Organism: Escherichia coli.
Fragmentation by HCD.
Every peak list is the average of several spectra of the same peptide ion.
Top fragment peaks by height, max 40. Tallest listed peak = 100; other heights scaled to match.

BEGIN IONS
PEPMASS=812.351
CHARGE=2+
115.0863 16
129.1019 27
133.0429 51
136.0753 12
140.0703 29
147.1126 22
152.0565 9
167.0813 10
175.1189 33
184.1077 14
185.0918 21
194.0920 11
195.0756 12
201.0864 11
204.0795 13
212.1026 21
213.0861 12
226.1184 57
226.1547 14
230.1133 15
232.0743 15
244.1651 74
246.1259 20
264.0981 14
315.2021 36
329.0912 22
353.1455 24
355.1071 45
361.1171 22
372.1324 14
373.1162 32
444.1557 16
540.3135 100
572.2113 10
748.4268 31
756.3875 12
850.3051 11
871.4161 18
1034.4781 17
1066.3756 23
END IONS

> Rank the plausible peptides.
{"QTC[Carbamidomethyl]AEYDTDPQAPK": "almost certain"}

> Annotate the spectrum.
{"y1-H2O": 129.1019, "Imm-C(cam)": 133.0429, "Imm-Y": 136.0753, "y1": 147.1126, "internal AE": 201.0864, "internal C[Carbamidomethyl]A-CO": 204.0795, "b2-H2O": 212.1026, "b2-NH3": 213.0861, "internal PQ": 226.1184, "y2-H2O": 226.1547, "b2": 230.1133, "internal C[Carbamidomethyl]A": 232.0743, "y2": 244.1651, "y3": 315.2021, "internal C[Carbamidomethyl]AE": 361.1171, "b3-H2O": 372.1324, "b3-NH3": 373.1162, "b4-NH3": 444.1557, "y5": 540.3135, "b5-H2O": 572.2113, "y7": 756.3875, "b7-H2O": 850.3051, "y8": 871.4161, "y9": 1034.4781, "b9-H2O": 1066.3756}